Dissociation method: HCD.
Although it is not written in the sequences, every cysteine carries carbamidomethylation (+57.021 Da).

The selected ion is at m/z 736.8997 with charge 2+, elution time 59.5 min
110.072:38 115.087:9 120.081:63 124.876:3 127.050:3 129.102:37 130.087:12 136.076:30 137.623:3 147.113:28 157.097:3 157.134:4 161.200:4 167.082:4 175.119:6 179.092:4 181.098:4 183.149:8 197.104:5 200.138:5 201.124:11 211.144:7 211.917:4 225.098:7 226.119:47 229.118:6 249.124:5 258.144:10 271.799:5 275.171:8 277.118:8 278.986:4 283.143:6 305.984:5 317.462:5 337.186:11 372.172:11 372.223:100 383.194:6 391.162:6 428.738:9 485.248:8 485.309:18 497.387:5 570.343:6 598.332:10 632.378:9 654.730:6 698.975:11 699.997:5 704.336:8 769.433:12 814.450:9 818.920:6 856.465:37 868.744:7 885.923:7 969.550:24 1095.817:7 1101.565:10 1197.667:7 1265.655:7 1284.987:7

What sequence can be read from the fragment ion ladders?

Charge 2+ and m/z 736.8997 put the neutral mass of the precursor at 1471.785 Da.

y ladder as read from the C-terminus, with water plus a proton (19.018) as the base:
y1 147.113: +128.095 = K
y2 275.171: +128.058 = Q
y3 372.223: +97.052 = P
y4 485.309: +113.086 = L/I
y5 632.378: +147.069 = F
y6 769.433: +137.055 = H
y7 856.465: +87.032 = S
y8 969.550: +113.085 = L/I
From the end of the y ladder to the whole peptide (MH+): 503.24 = a stretch of undetermined residues

b ladder, starting at 1.007 for a proton, read from the N-terminus:
b2 277.118: +276.111 = a mass that would fit E + F
b3 391.162: +114.044 = N
b(n) 1101.565: +710.403 = a stretch of undetermined residues
Last b -> MH+ - H2O (whole peptide): 353.22 = a stretch of undetermined residues

From b 391.162, y 969.550 and the neutral mass: 113.09 = L/I

That gives {276.111}NLLSHFLPQK; these steps do not settle the rest. L stands for leucine or isoleucine, which have the same mass.

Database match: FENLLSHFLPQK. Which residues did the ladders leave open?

Gap 276.111 -> FE (276.111)
Its calculated mass is 1471.782 Da, and the precursor gives 1471.785.

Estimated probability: 0.99
Ion assignments: 110.07: Imm-H, 120.08: Imm-F, 129.10: y1-H2O, 130.09: y1-NH3, 147.11: y1, 183.15: int(LP-CO), 197.10: int(SH-CO), 201.12: int(LS), 211.14: int(LP), 225.10: int(SH), 226.12: int(PQ), 249.12: a2, 258.14: y2-NH3, 275.17: y2, 277.12: b2, 372.22: y3, 391.16: b3, 428.74: y7++, 485.25: int(LSHF), 485.31: y4, 632.38: y5, 769.43: y6, 856.47: y7, 969.55: y8, 1101.57: b9